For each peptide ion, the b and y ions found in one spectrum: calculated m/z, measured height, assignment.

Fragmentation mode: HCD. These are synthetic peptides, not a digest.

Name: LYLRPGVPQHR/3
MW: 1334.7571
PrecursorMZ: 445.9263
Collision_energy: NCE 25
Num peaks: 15
175.119 3 y_1
269.148 31 y_4²⁺
277.155 7 b_2
312.178 3 y_2
395.720 1 y_7²⁺
400.245 6 b_7²⁺
440.236 5 y_3
473.770 4 y_8²⁺
530.312 100 y_9²⁺
537.289 28 y_4
546.340 1 b_4
611.844 73 y_10²⁺
700.414 7 b_6
790.432 3 y_7
799.482 14 b_7

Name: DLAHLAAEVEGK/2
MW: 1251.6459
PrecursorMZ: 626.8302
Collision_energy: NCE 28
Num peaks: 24
147.113 10 y_1
204.134 61 y_2
229.118 25 b_2
300.155 7 b_3
333.177 21 y_3
411.211 2 b_8²⁺
432.245 17 y_4
437.214 58 b_4
477.256 100 y_9²⁺
512.775 51 y_10²⁺
550.298 40 b_5
561.288 7 y_5
569.317 17 y_11²⁺
621.336 24 b_6
632.325 22 y_6
692.373 12 b_7
703.362 65 y_7
816.446 49 y_8
821.415 22 b_8
920.484 11 b_9
953.505 16 y_9
1024.542 8 y_10
1049.526 14 b_10
1106.548 3 b_11

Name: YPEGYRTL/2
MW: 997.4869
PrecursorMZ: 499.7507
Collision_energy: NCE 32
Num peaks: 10
132.102 4 y_1
233.150 1 y_2
261.123 7 b_2
389.251 3 y_3
390.166 1 b_3
418.219 100 y_7²⁺
552.314 4 y_4
609.336 75 y_5
738.378 87 y_6
835.431 44 y_7

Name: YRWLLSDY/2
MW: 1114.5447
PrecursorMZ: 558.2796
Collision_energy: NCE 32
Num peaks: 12
182.081 93 y_1
297.108 37 y_2
320.172 21 b_2
384.140 8 y_3
410.229 3 b_6²⁺
497.224 3 y_4
506.251 13 b_3
619.335 67 b_4
732.419 62 b_5
819.451 32 b_6
934.478 100 b_7
952.489 3 y_7

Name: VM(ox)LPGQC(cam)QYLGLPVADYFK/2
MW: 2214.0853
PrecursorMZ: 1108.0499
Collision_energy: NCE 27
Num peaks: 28
147.113 2 y_1
247.111 30 b_2
294.181 5 y_2
360.195 14 b_3
457.248 8 b_4
514.269 1 b_5
572.271 7 y_4
642.328 6 b_6
643.309 12 y_5
742.377 1 y_6
802.359 3 b_7
839.430 57 y_7
928.456 100 y_16²⁺
930.417 3 b_8
952.514 6 y_8
984.998 41 y_17²⁺
1009.535 25 y_9
1093.480 5 b_9
1122.619 12 y_10
1206.565 5 b_10
1263.586 3 b_11
1285.683 9 y_11
1376.670 8 b_12
1413.741 4 y_12
1573.772 9 y_13
1758.852 2 y_15
1855.905 12 y_16
1968.989 2 y_17

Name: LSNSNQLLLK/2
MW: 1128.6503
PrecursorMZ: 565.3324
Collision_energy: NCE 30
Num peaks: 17
147.113 71 y_1
201.123 76 b_2
260.197 56 y_2
315.166 5 b_3
373.281 31 y_3
402.198 3 b_4
486.365 21 y_4
508.790 8 y_9²⁺
614.424 15 y_5
644.300 6 b_6
728.466 35 y_6
757.384 8 b_7
815.499 56 y_7
870.468 5 b_8
929.541 100 y_8
983.552 6 b_9
1016.573 84 y_9

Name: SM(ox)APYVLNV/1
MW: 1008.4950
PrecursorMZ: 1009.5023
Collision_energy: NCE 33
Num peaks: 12
232.129 22 y_2
235.075 83 b_2
306.112 100 b_3
345.213 9 y_3
403.165 13 b_4
444.282 7 y_4
566.228 43 b_5
665.296 52 b_6
704.398 35 y_6
775.435 4 y_7
778.380 11 b_7
892.423 4 b_8

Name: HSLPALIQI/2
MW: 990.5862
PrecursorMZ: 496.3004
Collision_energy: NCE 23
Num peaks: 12
132.102 7 y_1
225.098 2 b_2
260.160 32 y_2
310.182 9 b_6²⁺
338.182 6 b_3
366.724 27 b_7²⁺
373.245 5 y_3
430.753 3 b_8²⁺
506.272 12 b_5
619.356 100 b_6
732.440 58 b_7
860.499 16 b_8

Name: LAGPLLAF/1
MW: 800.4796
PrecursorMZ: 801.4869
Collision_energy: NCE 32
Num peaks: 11
166.086 8 y_1
185.128 11 b_2
237.123 4 y_2
242.150 9 b_3
339.203 57 b_4
350.207 4 y_3
452.287 100 b_5
560.344 11 y_5
565.371 30 b_6
617.366 9 y_6
636.408 11 b_7

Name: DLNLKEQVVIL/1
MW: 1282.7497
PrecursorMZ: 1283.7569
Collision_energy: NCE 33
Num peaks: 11
229.118 16 b_2
343.161 100 b_3
456.245 49 b_4
584.340 36 b_5
713.383 47 b_6
828.519 6 y_7
841.441 42 b_7
940.510 37 b_8
941.603 2 y_8
1039.578 27 b_9
1152.662 13 b_10

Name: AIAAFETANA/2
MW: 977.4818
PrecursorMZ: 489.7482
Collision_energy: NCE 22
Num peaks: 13
185.128 100 b_2
204.098 76 y_2
256.166 50 b_3
275.135 15 y_3
327.203 37 b_4
376.183 25 y_4
474.271 29 b_5
505.225 20 y_5
603.314 18 b_6
652.294 18 y_6
704.361 23 b_7
775.398 25 b_8
794.368 33 y_8

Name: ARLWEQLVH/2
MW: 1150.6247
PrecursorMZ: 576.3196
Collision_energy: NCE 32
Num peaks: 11
156.077 100 y_1
228.146 2 b_2
255.145 16 y_2
368.229 1 y_3
392.709 5 b_6²⁺
449.251 2 b_7²⁺
656.352 10 b_5
784.410 25 b_6
811.410 2 y_6
897.494 37 b_7
996.562 47 b_8

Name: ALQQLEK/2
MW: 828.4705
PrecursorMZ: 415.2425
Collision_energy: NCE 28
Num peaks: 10
147.113 30 y_1
185.128 45 b_2
276.155 21 y_2
313.187 4 b_3
323.182 9 y_5²⁺
379.724 22 y_6²⁺
389.239 24 y_3
517.298 29 y_4
645.357 100 y_5
758.441 11 y_6

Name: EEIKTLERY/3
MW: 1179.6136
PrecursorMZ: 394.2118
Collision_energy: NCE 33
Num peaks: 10
182.081 13 y_1
259.092 2 b_2
338.182 27 y_2
405.229 24 y_6²⁺
461.771 3 y_7²⁺
467.225 100 y_3
500.277 8 b_8²⁺
580.309 55 y_4
681.357 96 y_5
809.452 13 y_6